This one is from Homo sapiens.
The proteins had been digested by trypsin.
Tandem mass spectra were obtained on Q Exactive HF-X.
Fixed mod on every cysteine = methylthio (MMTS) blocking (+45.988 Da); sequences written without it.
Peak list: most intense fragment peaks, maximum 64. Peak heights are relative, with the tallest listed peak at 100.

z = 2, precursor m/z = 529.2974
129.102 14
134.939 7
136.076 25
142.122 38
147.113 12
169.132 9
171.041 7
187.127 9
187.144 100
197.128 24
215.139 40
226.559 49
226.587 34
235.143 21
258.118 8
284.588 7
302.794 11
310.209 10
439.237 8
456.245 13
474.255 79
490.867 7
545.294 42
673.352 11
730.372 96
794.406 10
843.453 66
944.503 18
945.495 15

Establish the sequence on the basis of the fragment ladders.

Charge 2+ and m/z 529.2974 put the neutral mass of the precursor at 1056.580 Da.

The y ladder begins at 19.018 (water plus a proton) and is read from the C-terminus:
y1 147.113: +128.095 = K
y? 474.255: +327.142 = a stretch that the mass alone does not identify
y? 545.294: +71.039 = A
y? 673.352: +128.058 = Q
y? 730.372: +57.020 = G
y? 843.453: +113.081 = L/I
y? 944.503: +101.050 = T
Subtract the last y ion from the whole peptide (MH+): 113.08 = L/I

Sequence with mass gaps: LTLGQA<327.142>K. L stands for leucine or isoleucine, which have the same mass.

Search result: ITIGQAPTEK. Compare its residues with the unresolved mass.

PTE accounts for the 327.142 gap (calc. 327.143).
The peptide's calculated mass is 1056.582 Da.

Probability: 0.99
Labelled peaks: [(147.113, "y1"), (474.255, "y4"), (545.294, "y5"), (673.352, "y6"), (730.372, "y7"), (843.453, "y8"), (944.503, "y9"), (215.139, "b2"), (129.102, "y1-H2O"), (456.245, "y4-H2O"), (197.128, "b2-H2O"), (310.209, "b3-H2O"), (187.144, "a2")]